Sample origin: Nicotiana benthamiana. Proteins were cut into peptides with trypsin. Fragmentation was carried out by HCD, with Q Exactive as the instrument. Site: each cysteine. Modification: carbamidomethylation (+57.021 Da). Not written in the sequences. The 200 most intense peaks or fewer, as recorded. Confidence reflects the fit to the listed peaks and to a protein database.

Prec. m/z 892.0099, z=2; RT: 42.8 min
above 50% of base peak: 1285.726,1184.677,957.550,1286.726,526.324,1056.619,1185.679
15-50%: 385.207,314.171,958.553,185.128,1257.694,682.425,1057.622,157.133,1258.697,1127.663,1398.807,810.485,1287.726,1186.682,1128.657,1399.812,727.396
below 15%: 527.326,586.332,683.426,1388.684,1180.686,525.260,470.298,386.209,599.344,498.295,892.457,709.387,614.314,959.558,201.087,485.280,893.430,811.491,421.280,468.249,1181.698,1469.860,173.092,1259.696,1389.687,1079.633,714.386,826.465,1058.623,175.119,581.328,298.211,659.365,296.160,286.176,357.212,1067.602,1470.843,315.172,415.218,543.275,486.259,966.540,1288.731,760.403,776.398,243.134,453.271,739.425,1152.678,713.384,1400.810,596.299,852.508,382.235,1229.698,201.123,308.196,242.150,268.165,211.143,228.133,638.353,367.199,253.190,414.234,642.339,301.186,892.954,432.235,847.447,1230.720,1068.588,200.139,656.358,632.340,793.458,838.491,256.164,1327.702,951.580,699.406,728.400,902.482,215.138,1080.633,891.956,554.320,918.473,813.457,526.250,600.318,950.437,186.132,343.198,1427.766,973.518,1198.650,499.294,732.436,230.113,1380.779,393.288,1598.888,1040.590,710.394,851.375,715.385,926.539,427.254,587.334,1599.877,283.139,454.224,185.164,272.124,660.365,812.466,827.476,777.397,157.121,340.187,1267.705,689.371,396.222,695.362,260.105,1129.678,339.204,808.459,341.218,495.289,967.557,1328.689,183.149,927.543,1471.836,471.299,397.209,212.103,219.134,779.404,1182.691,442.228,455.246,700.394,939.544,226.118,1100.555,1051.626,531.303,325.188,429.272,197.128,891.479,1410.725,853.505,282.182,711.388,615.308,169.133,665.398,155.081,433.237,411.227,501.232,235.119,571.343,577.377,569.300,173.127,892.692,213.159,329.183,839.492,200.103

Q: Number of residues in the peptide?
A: A total of 17 residues.

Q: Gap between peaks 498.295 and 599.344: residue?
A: gap=101.049; residue=threonine (T); residue mass=101.048

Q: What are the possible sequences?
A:
- ALEALTGAVFQRPPLIS - 0.99

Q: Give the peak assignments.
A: y12 (1285.726), y11 (1184.677), y8 (957.550), y12+i (1286.726), y5 (526.324), y9 (1056.619), y11+i (1185.679), b4 (385.207), b3 (314.171), y8+i (958.553), b2 (185.128), b12 (1257.694), y6 (682.425), y9+i (1057.622), a2 (157.133), b12+i (1258.697), y10 (1127.663), y13 (1398.807), y7 (810.485), y12+2i (1287.726), y11+2i (1186.682), y10+i (1128.657), y13+i (1399.812), b8 (727.396), y5+i (527.326), y6+i (683.426), a5 (470.298), b4+i (386.209), b6 (599.344), b5 (498.295), b8-18 (709.387), y8+2i (959.558), int EA (201.087), y7+i (811.491), int PPLI (421.280), y14 (1469.860), int EA-28 (173.092), b12+2i (1259.696), b9 (826.465), y9+2i (1058.623), b6-18 (581.328), b3-18 (296.160), a3 (286.176), a4 (357.212), b3+i (315.172), int EALT (415.218), y12+3i (1288.731), int LE (243.134), y13+2i (1400.810), a12 (1229.698), y2-18 (201.123), int PPL (308.196), int PL (211.143), int GAV (228.133), b7-18 (638.353), b4-18 (367.199), int FQR (432.235), b7 (656.358), y7-17 (793.458), a8 (699.406), b8+i (728.400), int LT (215.138), b2+i (186.132), int ALTG (343.198), b5+i (499.294), int TGA (230.113), y15 (1598.888), b8-18+i (710.394), int LEAL (427.254), y12-18 (1267.705), b9-18 (808.459), int PL-28 (183.149), a5+i (471.299), int TGA-18 (212.103), y2 (219.134), y8-18 (939.544), int VFQR (531.303), y4 (429.272), int LT-18 (197.128), y6-17 (665.398), int FQR+i (433.237), a6 (571.343), int TGAV (329.183)

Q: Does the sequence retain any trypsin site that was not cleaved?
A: Count: 0.

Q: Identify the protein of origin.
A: H/ACA ribonucleoprotein complex subunit 4 (LOC104235961, A0A1U7XNN1, Nicotiana sylvestris), residues 174 to 190; the same sequence is also encoded elsewhere (other genes: 2).